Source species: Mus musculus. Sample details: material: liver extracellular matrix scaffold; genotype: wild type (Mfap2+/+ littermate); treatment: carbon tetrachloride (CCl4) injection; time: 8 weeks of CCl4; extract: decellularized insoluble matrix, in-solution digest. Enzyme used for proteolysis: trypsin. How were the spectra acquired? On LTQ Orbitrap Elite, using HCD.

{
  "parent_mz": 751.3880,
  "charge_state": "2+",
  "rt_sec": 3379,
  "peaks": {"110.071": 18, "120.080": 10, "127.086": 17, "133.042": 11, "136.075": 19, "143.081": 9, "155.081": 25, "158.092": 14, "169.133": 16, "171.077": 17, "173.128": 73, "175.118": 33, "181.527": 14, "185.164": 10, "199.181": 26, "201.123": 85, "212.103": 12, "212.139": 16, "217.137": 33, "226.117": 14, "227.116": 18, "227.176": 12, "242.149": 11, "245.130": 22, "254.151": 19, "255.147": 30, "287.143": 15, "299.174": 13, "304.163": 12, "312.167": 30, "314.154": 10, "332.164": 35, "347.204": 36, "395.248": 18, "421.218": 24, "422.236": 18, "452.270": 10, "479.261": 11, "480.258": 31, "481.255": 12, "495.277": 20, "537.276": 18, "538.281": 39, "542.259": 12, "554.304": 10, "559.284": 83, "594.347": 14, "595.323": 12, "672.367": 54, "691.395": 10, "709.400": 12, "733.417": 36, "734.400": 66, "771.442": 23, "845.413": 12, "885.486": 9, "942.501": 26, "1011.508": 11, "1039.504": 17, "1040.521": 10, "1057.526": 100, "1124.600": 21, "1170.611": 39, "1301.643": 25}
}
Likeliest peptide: SIMIS[+27.9949]GNVLPDATR (high)
PTMs: formylation on S5; Elemental formula: C63H108N18O22S; Precursor mass error: +0.5 ppm; Share of listed intensity explained: 46%; Bond coverage: 10 of 13; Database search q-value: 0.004; From protein: Galectin-9 (Lgals9, O08573); Protein positions: 238-251; Protein's organism: Mus musculus; Neutral mass: 1500.761 Da; Order not shown by the fragments: S1-I2, P10-D11, A12-T13
Labelled peaks: y1 175.118, y3 347.204, y5 559.284, y6 672.367, y7 771.442, y8 885.486, y9 942.501, y10 1057.526, y11 1170.611, y12 1301.643, b2 201.123, b3 332.164, y1-NH3 158.092, b3-H2O 314.154, b5-H2O 542.259, a2 173.128, int. IM-CO 217.137, int. IM 245.130